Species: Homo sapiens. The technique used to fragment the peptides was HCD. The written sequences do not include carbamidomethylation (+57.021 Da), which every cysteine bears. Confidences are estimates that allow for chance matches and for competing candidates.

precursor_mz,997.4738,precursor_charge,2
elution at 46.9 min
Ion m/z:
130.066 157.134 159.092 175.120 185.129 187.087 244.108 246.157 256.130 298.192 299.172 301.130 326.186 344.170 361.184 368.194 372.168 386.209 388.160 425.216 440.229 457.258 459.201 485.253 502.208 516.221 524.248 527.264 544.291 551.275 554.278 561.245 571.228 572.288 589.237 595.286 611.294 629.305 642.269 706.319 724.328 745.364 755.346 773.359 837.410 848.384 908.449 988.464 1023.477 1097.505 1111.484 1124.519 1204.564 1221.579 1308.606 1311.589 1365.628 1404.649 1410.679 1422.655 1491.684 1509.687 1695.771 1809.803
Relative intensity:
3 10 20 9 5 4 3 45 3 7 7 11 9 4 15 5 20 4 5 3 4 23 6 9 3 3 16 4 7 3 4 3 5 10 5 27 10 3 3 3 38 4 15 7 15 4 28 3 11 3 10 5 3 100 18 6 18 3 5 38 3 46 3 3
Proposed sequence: AIGGWSGGSPTN(+0.98)AIEAYDAR
Probability: 99%
Mods: deamidation on N12; Monoisotopic mass: 1992.9177 Da; Share of listed intensity explained: 82%; Cleavages seen: 17 of 19; From protein: Kelch-like protein 10 (KLHL10, Q6JEL2); Residues: 295-314; Species: Homo sapiens
Peak annotations: 157.134 -> a2; 159.092 -> imm. W; 175.120 -> y1; 185.129 -> b2; 244.108 -> int(GW); 246.157 -> y2; 299.172 -> b4; 301.130 -> int(GGW); 361.184 -> y3; 388.160 -> int(GGWS); 457.258 -> a5; 485.253 -> b5; 524.248 -> y4; 544.291 -> a6; 554.278 -> b6-H2O; 572.288 -> b6; 595.286 -> y5; 611.294 -> y11^2; 629.305 -> b7; 706.319 -> y6-H2O; 724.328 -> y6; 745.364 -> a9; 755.346 -> y15^2; 773.359 -> b9; 837.410 -> y7; 848.384 -> y16^2; 908.449 -> y8; 988.464 -> precursor-H2O^2; 1023.477 -> y9; 1124.519 -> y10; 1221.579 -> y11; 1308.606 -> y12; 1365.628 -> y13; 1404.649 -> y14-H2O; 1422.655 -> y14; 1491.684 -> y15-H2O; 1509.687 -> y15; 1695.771 -> y16; 1809.803 -> y18